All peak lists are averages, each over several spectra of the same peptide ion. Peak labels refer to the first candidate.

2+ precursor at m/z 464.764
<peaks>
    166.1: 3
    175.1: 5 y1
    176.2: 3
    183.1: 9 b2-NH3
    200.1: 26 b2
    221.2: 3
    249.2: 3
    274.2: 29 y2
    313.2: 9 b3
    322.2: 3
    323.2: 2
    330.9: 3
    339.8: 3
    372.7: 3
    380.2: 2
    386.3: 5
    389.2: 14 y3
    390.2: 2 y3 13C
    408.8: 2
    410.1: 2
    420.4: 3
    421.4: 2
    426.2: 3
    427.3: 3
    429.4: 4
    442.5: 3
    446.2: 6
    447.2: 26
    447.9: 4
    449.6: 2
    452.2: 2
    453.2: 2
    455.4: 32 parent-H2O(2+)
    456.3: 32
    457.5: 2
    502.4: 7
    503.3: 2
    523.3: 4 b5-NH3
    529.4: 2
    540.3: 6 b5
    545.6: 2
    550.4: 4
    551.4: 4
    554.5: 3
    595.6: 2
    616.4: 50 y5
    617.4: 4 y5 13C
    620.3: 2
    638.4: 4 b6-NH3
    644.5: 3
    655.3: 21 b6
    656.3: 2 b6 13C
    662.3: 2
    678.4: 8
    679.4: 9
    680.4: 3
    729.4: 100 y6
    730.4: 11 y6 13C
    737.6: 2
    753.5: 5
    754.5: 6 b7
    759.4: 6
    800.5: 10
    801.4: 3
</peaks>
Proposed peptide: AQINLDVR
Estimated probability: 99%
Modifications: none; Chemical formula: C39H69N13O13; Calculated monoisotopic mass: 927.5138 Da; Backbone bonds with an ion: 5 of 7; Protein's organism: Schizosaccharomyces pombe; Order not shown by the fragments: A1-Q2, N4-L5

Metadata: Species sampled: Schizosaccharomyces pombe. Frag. method: CID. Low-resolution MS/MS; allow 0.5 m/z on fragment masses.